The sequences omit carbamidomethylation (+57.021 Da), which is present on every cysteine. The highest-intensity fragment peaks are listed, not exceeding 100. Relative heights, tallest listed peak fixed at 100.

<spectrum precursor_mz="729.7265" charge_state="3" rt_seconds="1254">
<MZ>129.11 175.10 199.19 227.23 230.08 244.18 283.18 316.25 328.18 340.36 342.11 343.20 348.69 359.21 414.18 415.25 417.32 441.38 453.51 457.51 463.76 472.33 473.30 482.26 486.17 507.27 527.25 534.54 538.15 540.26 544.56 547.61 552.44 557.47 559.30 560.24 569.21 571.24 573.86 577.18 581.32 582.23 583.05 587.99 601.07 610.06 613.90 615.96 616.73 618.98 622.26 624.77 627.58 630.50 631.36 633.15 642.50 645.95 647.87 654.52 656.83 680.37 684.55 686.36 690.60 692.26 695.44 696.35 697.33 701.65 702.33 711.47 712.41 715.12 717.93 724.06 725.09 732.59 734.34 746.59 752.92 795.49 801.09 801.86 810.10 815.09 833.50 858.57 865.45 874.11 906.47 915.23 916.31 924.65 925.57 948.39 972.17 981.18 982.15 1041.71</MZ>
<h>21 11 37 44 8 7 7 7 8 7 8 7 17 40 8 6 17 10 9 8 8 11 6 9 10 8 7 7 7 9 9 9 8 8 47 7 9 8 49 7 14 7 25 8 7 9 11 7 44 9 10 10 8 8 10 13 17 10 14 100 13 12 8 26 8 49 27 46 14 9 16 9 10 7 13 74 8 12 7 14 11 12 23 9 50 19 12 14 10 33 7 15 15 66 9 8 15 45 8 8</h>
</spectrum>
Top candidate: ILLTKNDKDAGGQHHSIPSR [0.99]
Mods: none; Calculated mass: 2186.1556 Da; Error: +0.9 ppm; Matched intensity: 59%; Backbone bonds with an ion: 16 of 19; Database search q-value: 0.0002; Residues whose order the peaks leave open: A10-G12, P18-S19
Ion assignments: 175.10 = y1 | 359.21 = y3 | 472.33 = y4 | 559.30 = y5 | 696.35 = y6 | 833.50 = y7 | 417.32 = y7(2+) | 573.86 = y11(2+) | 631.36 = y12(2+) | 695.44 = y13(2+) | 752.92 = y14(2+) | 810.10 = y15(2+) | 874.11 = y16(2+) | 924.65 = y17(2+) | 616.73 = y17(3+) | 981.18 = y18(2+) | 654.52 = y18(3+) | 692.26 = y19(3+) | 227.23 = b2 | 340.36 = b3 | 441.38 = b4 | 569.21 = b5 | 1041.71 = b9 | 613.90 = b12(2+) | 746.59 = b14(2+) | 815.09 = b15(2+) | 858.57 = b16(2+) | 915.23 = b17(2+) | 244.18 = y2-18 | 552.44 = b5-17 | 199.19 = a2 | 724.06 = p-18(3+) | 560.24 = y5 iso1 | 697.33 = y6 iso1

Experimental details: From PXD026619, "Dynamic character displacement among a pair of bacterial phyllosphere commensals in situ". The study's record names Rhizobium sp. Leaf68 and Sphingomonas sp. Leaf257. Cell pellets lysed in urea with sonication, reduced, alkylated, trypsin digested, C18 desalted; analysed by nanoUPLC on Orbitrap Fusion Tribrid, 3% ACN/0.1% FA resolubilization. The sample was digested using trypsin. Precursors were fragmented using HCD; instrument: Orbitrap Fusion. MS2 resolution: low (0.5 m/z tolerance).